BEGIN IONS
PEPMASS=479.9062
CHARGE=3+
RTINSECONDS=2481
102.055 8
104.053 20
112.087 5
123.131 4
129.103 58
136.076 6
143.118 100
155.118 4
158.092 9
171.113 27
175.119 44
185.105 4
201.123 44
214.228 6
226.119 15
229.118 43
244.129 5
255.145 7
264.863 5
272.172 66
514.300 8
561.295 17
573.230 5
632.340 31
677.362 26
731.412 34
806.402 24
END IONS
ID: AVMSDKEYIEPR, probability 99%
Error: -0.1 ppm | Bond coverage: 6 of 11 | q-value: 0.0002 | Measured neutral mass: 1436.697 Da
Explained peaks:
102.055 → immonium E
104.053 → immonium M
112.087 → immonium R-NH3
136.076 → immonium Y
143.118 → a2
158.092 → y1-NH3
171.113 → b2
175.119 → y1
244.129 → internal DK
255.145 → y2-NH3
272.172 → y2
514.300 → y4
677.362 → y5
806.402 → y6

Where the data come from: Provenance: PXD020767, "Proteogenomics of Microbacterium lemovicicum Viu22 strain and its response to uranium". Taxonomy: Microbacterium sp. LEw-1055. Proteins separated by SDS-PAGE, bands sliced and digested with trypsin; peptides analysed by nanoLC-MS/MS on a Q Exactive HF with a 180-min gradient. Experimental condition: strain: Viu22. Proteins were digested with trypsin. MS instrument: Q Exactive HF.